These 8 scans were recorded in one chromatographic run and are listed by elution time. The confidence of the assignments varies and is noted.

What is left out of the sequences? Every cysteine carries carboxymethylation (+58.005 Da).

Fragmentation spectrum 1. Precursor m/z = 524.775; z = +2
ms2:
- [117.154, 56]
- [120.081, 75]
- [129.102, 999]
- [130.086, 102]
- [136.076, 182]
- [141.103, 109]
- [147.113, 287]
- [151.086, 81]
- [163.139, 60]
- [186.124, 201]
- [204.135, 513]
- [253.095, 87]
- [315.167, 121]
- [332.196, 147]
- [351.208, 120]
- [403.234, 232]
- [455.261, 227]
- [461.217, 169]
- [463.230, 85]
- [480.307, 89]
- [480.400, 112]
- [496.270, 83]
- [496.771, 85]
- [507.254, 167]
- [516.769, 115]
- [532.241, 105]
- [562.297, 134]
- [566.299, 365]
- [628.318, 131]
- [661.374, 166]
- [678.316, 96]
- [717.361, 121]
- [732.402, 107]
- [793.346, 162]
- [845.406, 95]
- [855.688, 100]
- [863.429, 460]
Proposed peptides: {"GKD[-18.0106]SLYAQGK": "50%", "GKDS[-18.0106]LYAQGK": "30%", "another sequence or form": "20%"}
Localization is not certain.
Interpreted peaks (best match): 147.113 -> y1 | 204.135 -> y2 | 332.196 -> y3 | 403.234 -> y4 | 566.299 -> y5 | 863.429 -> y8 | 496.270 -> y9 2+ | 186.124 -> b2 | 717.361 -> b7 | 845.406 -> b8 | 129.102 -> y1-H2O | 130.086 -> y1-NH3 | 315.167 -> y3-NH3 | 628.318 -> b6-H2O | 136.076 -> immonium Y | 496.771 -> y9 2+ iso1

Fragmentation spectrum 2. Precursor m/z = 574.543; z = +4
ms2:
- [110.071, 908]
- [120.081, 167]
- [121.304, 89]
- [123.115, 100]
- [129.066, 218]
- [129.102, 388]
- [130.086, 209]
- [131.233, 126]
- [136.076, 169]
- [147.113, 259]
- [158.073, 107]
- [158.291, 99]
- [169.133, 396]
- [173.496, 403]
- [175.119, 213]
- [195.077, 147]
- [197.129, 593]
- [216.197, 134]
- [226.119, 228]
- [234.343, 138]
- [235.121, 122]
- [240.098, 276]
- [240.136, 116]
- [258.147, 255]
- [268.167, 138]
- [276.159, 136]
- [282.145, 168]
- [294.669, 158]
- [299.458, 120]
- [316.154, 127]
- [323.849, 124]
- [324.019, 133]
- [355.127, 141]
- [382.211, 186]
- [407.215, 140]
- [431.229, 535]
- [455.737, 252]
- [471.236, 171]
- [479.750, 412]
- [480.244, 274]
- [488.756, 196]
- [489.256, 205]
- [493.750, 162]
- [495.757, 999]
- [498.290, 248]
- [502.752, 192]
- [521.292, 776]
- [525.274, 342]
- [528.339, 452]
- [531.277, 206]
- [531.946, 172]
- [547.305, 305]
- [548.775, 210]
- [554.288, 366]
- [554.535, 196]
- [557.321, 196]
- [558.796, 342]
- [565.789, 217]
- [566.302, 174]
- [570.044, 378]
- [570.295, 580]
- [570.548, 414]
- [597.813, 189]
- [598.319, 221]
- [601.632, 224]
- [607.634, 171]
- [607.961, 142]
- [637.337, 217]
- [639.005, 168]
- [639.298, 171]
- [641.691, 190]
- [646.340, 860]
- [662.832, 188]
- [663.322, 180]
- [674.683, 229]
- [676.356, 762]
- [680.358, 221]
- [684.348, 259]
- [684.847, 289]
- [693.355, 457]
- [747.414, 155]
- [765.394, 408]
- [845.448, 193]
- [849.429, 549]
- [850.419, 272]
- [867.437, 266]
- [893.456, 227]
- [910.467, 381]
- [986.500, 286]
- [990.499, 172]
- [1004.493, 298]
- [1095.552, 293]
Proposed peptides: {"EQDQRPLHPVANPHAEIST[+27.9949]K": "75%", "EQDQRPLHPVANPHAEIS[+27.9949]TK": "15%"}
Localization is not certain.
Interpreted peaks (best match): 147.113 -> y1 | 276.159 -> y2 | 676.356 -> y6 | 407.215 -> y7 2+ | 910.467 -> y8 | 455.737 -> y8 2+ | 1095.552 -> y10 | 597.813 -> y11 2+ | 646.340 -> y12 2+ | 431.229 -> y12 3+ | 867.437 -> b7 | 1004.493 -> b8 | 502.752 -> b8 2+ | 693.355 -> b12 2+ | 129.102 -> y1-H2O | 130.086 -> y1-NH3 | 258.147 -> y2-H2O | 637.337 -> y12-H2O 2+ | 240.098 -> b2-H2O | 355.127 -> b3-H2O | 849.429 -> b7-H2O | 850.419 -> b7-NH3 | 493.750 -> b8-H2O 2+ | 684.348 -> b12-H2O 2+ | 684.847 -> b12-NH3 2+ | 570.044 -> precursor-H2O 4+ | 570.295 -> precursor-NH3 4+ | 268.167 -> internal-PVA | 382.211 -> internal-PVAN | 110.071 -> immonium H | 570.548 -> precursor-NH3 4+ iso1 | 598.319 -> y11 2+ iso1

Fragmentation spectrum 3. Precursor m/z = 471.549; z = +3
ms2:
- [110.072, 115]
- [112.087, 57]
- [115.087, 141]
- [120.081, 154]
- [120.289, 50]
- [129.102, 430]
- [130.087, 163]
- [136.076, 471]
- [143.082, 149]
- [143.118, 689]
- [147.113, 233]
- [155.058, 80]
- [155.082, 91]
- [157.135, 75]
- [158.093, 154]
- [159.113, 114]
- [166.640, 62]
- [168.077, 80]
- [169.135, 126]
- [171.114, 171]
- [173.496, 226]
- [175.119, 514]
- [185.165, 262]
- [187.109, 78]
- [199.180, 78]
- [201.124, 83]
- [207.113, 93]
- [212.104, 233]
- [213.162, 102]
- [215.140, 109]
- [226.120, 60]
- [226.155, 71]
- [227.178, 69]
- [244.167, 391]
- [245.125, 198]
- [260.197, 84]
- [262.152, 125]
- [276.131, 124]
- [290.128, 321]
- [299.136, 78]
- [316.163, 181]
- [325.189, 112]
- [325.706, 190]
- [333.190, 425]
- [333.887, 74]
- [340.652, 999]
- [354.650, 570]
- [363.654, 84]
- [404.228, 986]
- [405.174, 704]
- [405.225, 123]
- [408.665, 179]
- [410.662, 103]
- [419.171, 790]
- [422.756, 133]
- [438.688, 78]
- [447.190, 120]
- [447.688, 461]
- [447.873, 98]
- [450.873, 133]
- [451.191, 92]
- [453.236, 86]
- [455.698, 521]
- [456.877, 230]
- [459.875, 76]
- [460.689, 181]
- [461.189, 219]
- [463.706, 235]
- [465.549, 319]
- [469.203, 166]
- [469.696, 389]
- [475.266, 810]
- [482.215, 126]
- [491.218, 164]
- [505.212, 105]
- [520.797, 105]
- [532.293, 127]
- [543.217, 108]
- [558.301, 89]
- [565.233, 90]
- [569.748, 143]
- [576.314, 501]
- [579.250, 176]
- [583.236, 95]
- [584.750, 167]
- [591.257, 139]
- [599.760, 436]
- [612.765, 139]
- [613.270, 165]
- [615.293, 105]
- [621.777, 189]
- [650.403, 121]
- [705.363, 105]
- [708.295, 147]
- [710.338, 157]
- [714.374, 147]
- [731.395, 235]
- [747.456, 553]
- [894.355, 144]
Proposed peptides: {"AVLEQEETAAASR plus a calcium ion in place of two protons (+37.947 Da), site not determined": "90%"}
Interpreted peaks: 175.119 -> y1 | 262.152 -> y2 | 333.190 -> y3 | 404.228 -> y4 | 475.266 -> y5 | 576.314 -> y6 | 705.363 -> y7 | 565.233 -> y10 2+ | 621.777 -> y11 2+ | 447.873 -> y12 3+ | 171.114 -> b2 | 451.191 -> b4 | 579.250 -> b5 | 708.295 -> b6 | 158.093 -> y1-NH3 | 245.125 -> y2-NH3 | 316.163 -> y3-NH3 | 558.301 -> y6-H2O | 612.765 -> y11-H2O 2+ | 143.118 -> a2 | 465.549 -> precursor-H2O 3+ | 112.087 -> immonium R-NH3 | 613.270 -> y11-H2O 2+ iso1

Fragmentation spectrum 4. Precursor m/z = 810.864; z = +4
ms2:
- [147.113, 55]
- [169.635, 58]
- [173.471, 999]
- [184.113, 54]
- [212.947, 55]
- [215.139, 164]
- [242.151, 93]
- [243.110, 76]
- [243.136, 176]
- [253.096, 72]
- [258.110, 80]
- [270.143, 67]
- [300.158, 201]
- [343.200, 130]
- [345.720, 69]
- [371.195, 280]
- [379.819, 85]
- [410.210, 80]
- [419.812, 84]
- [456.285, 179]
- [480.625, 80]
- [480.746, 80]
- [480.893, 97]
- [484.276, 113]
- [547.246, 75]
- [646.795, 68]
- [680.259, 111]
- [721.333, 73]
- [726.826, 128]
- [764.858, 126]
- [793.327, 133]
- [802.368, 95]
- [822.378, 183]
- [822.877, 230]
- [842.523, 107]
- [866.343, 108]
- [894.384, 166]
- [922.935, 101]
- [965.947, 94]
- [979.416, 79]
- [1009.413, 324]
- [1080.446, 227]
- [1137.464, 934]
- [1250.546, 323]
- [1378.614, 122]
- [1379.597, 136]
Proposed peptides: {"KSDSDM[+15.9949]WINQSSSLDSSTSSQEHLNHSSK isolated at M+2": "85%", "another sequence or form": "15%"}
Modifications: oxidation on M6
Theoretical neutral mass: 3237.4116 Da
Matched intensity: 19%
Cleavages seen: 9 of 28
Stretches of unproven order: K1-M6, N9-S11, S12-L14, S17-S20, Q21-S28
Interpreted peaks: 147.113 -> y1 | 721.333 -> y13 2+ | 764.858 -> y14 2+ | 822.378 -> y15 2+ | 965.947 -> y18 2+ | 680.259 -> b6 | 866.343 -> b7 | 979.416 -> b8 | 1080.446 -> b20 2+ | 258.110 -> b5-H2O 2+ | 822.877 -> y15 2+ iso1

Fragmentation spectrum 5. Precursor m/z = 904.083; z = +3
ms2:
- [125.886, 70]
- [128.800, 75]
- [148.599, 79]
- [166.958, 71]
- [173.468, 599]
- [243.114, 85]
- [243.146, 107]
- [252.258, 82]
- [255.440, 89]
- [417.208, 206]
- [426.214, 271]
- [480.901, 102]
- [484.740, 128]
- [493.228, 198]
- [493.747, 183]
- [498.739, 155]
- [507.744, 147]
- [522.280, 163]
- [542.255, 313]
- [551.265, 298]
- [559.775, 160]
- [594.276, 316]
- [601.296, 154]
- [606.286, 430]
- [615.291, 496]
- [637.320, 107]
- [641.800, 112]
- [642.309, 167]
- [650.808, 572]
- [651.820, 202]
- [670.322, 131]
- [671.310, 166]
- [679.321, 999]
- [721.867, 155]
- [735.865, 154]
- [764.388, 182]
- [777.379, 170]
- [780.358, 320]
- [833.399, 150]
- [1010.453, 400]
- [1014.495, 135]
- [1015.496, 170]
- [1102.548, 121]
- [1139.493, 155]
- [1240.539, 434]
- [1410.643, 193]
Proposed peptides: {"RVEHNQSYSQAGITETEWTS[+27.9949]GSSK": "30%", "RVEHNQSYSQAGITETEWTSGS[+27.9949]SK": "30%", "RVEHNQSYSQAGITETEWTSGSS[+27.9949]K": "30%"}
Localization is not certain.
Interpreted peaks (best match): 493.228 -> y5 | 594.276 -> y6 | 780.358 -> y7 | 1010.453 -> y9 | 1139.493 -> y10 | 1240.539 -> y11 | 1410.643 -> y13 | 522.280 -> b4 | 764.388 -> b6 | 426.214 -> b7 2+ | 1014.495 -> b8 | 507.744 -> b8 2+ | 551.265 -> b9 2+ | 615.291 -> b10 2+ | 650.808 -> b11 2+ | 679.321 -> b12 2+ | 735.865 -> b13 2+ | 833.399 -> b7-H2O | 417.208 -> b7-H2O 2+ | 498.739 -> b8-H2O 2+ | 542.255 -> b9-H2O 2+ | 606.286 -> b10-H2O 2+ | 641.800 -> b11-H2O 2+ | 670.322 -> b12-H2O 2+ | 777.379 -> b14-H2O 2+ | 1015.496 -> b8 iso1

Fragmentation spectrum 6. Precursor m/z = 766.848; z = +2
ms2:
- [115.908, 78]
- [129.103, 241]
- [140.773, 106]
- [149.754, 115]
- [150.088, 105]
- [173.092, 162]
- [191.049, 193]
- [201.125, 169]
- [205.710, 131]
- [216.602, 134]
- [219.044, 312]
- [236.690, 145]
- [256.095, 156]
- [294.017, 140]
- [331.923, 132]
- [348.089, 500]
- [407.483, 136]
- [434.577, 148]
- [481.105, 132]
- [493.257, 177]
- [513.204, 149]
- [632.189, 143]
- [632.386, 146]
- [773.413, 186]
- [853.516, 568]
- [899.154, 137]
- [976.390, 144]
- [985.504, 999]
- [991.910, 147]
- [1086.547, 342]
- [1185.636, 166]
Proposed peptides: {"GCEVTPDVNIS[+27.9949]GQK": "35%", "another sequence or form": "65%"}
Interpreted peaks: 773.413 -> y7 | 985.504 -> y9 | 493.257 -> y9 2+ | 1086.547 -> y10 | 1185.636 -> y11 | 219.044 -> b2 | 348.089 -> b3 | 129.103 -> y1-H2O | 191.049 -> a2 | 201.125 -> internal-VT

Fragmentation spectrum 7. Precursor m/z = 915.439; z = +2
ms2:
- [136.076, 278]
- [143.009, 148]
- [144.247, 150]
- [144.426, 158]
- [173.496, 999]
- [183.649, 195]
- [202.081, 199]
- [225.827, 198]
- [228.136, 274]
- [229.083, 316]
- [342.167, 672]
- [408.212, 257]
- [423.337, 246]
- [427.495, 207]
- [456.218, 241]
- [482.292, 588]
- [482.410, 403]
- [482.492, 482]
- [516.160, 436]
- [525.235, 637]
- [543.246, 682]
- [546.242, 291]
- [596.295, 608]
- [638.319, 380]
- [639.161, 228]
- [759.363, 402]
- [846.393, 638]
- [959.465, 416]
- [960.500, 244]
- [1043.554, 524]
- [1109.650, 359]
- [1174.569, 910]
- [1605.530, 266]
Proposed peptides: {"[+27.9949]-EALNSLSQLSYSTSSSK": "90%"}
Modifications: formylation on the N-terminus
Theoretical neutral mass: 1828.8691 Da
Matched intensity: 51%
Cleavages seen: 10 of 16
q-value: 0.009
Stretches of unproven order: E1-A2, S7-Q8, S12-T13, S14-K17
Interpreted peaks: 408.212 -> y4 | 596.295 -> y6 | 759.363 -> y7 | 846.393 -> y8 | 959.465 -> y9 | 1174.569 -> y11 | 229.083 -> b2 | 342.167 -> b3 | 456.218 -> b4 | 543.246 -> b5 | 525.235 -> b5-H2O | 638.319 -> b6-H2O | 228.136 -> internal-LN | 136.076 -> immonium Y

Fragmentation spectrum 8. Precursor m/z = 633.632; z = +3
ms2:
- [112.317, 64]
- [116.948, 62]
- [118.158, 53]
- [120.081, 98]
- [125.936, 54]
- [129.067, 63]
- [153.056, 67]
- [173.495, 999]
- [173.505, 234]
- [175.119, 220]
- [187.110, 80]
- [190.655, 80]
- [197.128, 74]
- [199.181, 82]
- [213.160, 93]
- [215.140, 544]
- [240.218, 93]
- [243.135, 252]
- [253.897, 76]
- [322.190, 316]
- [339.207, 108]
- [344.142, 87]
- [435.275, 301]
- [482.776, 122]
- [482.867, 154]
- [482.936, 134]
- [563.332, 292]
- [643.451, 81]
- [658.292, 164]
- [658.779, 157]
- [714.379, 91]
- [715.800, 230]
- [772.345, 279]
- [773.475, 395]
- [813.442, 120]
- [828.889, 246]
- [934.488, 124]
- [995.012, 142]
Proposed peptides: {"EIILDDDECPLQIFR, carrying a sodium ion in place of a proton (+21.982 Da) at an undetermined site": "90%"}
Interpreted peaks: 175.119 -> y1 | 322.190 -> y2 | 435.275 -> y3 | 563.332 -> y4 | 773.475 -> y6 | 934.488 -> y7 | 658.292 -> y10 2+ | 715.800 -> y11 2+ | 772.345 -> y12 2+ | 828.889 -> y13 2+ | 243.135 -> b2 | 215.140 -> a2 | 339.207 -> internal-PLQ | 120.081 -> immonium F

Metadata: The sample derives from Homo sapiens. BioID proximity labelling in immortalized human podocytes with BirA-tagged RhoA, Rac1 and Cdc42 baits. Baits cover wild-type, nucleotide-free and constitutively active forms to map interactors of each nucleotide state. Recorded for this sample: material: immortalized podocytes, streptavidin pulldown; treatment: BioID bait Rac1; genotype: wild type. The digestion used trypsin. Acquisition was done on Orbitrap Fusion.